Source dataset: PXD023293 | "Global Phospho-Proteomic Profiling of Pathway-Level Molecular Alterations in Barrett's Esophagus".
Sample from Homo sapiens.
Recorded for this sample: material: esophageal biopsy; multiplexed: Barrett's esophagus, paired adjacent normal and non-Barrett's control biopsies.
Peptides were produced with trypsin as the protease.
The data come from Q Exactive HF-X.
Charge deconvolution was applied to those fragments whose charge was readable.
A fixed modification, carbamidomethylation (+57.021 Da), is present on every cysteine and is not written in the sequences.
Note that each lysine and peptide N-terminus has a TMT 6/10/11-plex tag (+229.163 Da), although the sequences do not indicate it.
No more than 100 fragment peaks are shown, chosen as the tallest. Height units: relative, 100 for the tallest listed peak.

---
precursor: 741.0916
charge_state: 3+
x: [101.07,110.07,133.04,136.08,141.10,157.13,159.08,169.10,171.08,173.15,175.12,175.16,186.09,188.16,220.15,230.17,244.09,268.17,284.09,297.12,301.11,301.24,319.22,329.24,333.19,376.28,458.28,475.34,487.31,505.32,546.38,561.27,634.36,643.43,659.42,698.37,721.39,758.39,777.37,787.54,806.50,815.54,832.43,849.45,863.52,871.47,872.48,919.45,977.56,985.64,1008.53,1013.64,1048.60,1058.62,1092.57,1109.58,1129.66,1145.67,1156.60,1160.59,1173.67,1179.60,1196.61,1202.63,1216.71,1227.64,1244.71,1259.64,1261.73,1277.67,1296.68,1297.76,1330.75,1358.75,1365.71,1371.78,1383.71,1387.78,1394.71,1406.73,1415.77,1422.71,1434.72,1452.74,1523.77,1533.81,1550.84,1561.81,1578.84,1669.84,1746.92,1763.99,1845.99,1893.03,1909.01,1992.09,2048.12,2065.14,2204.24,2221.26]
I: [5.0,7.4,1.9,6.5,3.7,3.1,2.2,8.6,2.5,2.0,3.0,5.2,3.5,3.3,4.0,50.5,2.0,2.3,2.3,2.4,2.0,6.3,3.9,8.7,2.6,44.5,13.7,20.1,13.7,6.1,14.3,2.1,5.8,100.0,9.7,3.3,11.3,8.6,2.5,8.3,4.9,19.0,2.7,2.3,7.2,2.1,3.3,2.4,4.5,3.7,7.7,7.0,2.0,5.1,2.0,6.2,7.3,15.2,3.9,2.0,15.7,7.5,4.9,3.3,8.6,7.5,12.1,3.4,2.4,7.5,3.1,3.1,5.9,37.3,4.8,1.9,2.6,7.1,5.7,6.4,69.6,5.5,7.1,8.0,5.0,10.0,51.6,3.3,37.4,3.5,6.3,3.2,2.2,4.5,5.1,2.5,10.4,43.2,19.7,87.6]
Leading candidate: VEKPTCANGYPAVK (confident, 99%)
Modified residues: only the fixed ones
Molecular formula: C91[13C]12H168N21[15N]3O27S
Precursor mass error: -0.7 ppm
Matched intensity: 69%
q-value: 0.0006
From protein: Mucin-5AC (MUC5AC, P98088)
Order not shown by the fragments: P4-T5
Fragment ions:
376.28  y1 +K
475.34  y2 +V
546.38  y3 +A
643.43  y4 +P
806.50  y5 +Y
863.52  y6 +G
977.56  y7 +N
1048.60  y8 +A
1406.73  y11 +PTC
1763.99  y12 +K
1893.03  y13 +E
329.24  b1 +V
458.28  b2 +E
815.54  b3 +K
1013.64  b5 +PT
1173.67  b6 +C
1244.71  b7 +A
1358.75  b8 +N
1415.77  b9 +G
1578.84  b10 +Y
1746.92  b12 +PA
1845.99  b13 +V
1561.81  b10-NH3
301.24  a1
787.54  a3
985.64  a5
1145.67  a6
1216.71  a7
1330.75  a8
1387.78  a9
1550.84  a10
2221.26  prec
141.10  PA-CO internal
169.10  PA internal
186.09  AN internal
268.17  PAV internal
487.31  EK internal
133.04  Imm-C(cam)
136.08  Imm-Y
230.17  intact tag